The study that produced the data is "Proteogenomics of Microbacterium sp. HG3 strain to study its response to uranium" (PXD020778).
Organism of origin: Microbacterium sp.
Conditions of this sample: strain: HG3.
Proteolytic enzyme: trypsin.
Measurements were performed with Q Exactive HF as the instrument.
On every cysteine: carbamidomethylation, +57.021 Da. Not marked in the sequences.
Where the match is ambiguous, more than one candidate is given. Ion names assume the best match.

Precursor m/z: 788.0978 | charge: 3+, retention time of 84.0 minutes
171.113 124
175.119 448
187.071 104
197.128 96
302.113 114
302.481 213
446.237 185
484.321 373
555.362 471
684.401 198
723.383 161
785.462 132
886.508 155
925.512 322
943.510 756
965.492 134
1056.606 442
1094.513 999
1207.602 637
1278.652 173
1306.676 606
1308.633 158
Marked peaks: 175.119: y1+, 484.321: y4+, 555.362: y5+, 684.401: y6+, 785.462: y7+, 886.508: y8+, 943.510: y9+, 1056.606: y10+, 723.383: b6+, 965.492: b10+, 1094.513: b11+, 1207.602: b12+, 1306.676: b13+, 925.512: y9-H2O+, 171.113: int IG, 187.071: int GE
Best match: [-17.0265]-QVDRLQAGGGELVIGTTEAPIVR
How sure: 99%
Close rivals: n/a
PTMs: cyclisation to pyroglutamate on the N-terminus
Monoisotopic mass: 2361.2652 Da
Share of listed intensity explained: 87%
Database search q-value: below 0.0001
Order taken from the database: Q1-Q6, A7-G10, P20-V22